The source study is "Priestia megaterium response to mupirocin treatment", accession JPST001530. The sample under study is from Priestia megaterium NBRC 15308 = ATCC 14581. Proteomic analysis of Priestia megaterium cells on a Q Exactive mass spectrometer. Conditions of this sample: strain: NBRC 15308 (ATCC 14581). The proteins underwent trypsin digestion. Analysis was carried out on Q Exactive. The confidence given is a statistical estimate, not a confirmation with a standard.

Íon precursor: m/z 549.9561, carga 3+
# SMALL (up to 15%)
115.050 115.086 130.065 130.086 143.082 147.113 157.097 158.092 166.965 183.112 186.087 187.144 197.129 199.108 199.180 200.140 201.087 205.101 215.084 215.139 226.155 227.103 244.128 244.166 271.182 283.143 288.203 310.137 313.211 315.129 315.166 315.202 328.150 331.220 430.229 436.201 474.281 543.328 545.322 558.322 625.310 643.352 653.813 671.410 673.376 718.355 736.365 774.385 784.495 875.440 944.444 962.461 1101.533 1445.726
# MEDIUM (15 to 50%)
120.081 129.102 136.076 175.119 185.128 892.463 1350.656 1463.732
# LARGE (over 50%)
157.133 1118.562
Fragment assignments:
  175.119 y1
  331.220 y2
  892.463 y7
  1118.562 y9
  625.310 y10++
  1350.656 y11
  1463.732 y12
  185.128 b2
  158.092 y1-NH3
  313.211 y2-H2O
  643.352 y5-NH3
  774.385 y6-NH3
  875.440 y7-NH3
  1101.533 y9-NH3
  1445.726 y12-H2O
  157.133 a2
  187.144 int(LT-CO)
  197.129 int(LT-H2O)
  199.108 int(PE-CO)
  215.139 int(LT)
  227.103 int(PE)
  310.137 int(PET-H2O)
  328.150 int(PET)
Putative peptide: AILTMPETMSIERR (99%)
Modifications: none; Monoisotopic mass: 1646.8484 Da; Explained intensity: 60%; Species: Priestia megaterium; Precursor neutral mass: 1646.846 Da; Order not shown by the fragments: A1-I2, P6-E7, T8-E12